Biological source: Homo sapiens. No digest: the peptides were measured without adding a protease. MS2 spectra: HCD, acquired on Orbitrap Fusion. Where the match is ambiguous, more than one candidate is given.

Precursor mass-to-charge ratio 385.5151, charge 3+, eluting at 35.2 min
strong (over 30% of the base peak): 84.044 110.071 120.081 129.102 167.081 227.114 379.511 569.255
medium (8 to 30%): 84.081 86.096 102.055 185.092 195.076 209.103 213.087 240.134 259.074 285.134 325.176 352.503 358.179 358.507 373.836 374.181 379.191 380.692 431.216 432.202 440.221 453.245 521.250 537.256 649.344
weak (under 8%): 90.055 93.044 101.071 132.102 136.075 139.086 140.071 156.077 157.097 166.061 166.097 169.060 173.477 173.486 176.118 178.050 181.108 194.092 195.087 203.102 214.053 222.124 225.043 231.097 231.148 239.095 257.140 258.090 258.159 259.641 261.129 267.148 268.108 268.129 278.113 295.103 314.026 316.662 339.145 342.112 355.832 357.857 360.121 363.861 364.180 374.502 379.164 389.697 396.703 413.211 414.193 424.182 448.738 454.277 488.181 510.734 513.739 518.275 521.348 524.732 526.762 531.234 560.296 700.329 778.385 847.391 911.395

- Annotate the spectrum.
  110.071 (immonium H), 379.511 (parent-H2O(3+)), 120.081 (immonium F), 227.114 (y2), 84.044 (immonium E-H2O), 431.216 (y7-H2O(2+)), 84.081 (immonium K-NH3), 213.087 (internal TE-H2O), 521.250 (y4), 440.221 (y7(2+)), 285.134 (internal FH), 102.055 (immonium E), 259.074 (b2-NH3), 374.181 (y3), 380.692 (y6-H2O(2+)), 649.344 (y5), 432.202 (internal FFH), 325.176 (y5(2+)), 209.103 (y2-H2O), 513.739 (y8(2+)), 524.732 (b8-NH3(2+)), 778.385 (y6), 360.121 (b3-NH3), 257.140 (internal FH-CO), 101.071 (a1), 203.102 (internal TE-CO), 90.055 (y1), 261.129 (y4(2+)), 364.180 (parent-CH4SO(3+)), 560.296 (internal KFFH), 258.090 (b2-H2O), 316.662 (y5-NH3(2+)), 231.097 (internal TE), 488.181 (b4-H2O), 911.395 (b7-NH3), 389.697 (y6(2+))

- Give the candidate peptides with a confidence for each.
  - QM[+15.9949]TEKFFHA	99%

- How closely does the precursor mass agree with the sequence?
  The deviation from the calculated m/z of 385.5148 is +0.7 ppm.

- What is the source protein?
  Neurofibromin (NF1, P21359), residues 1341 to 1349.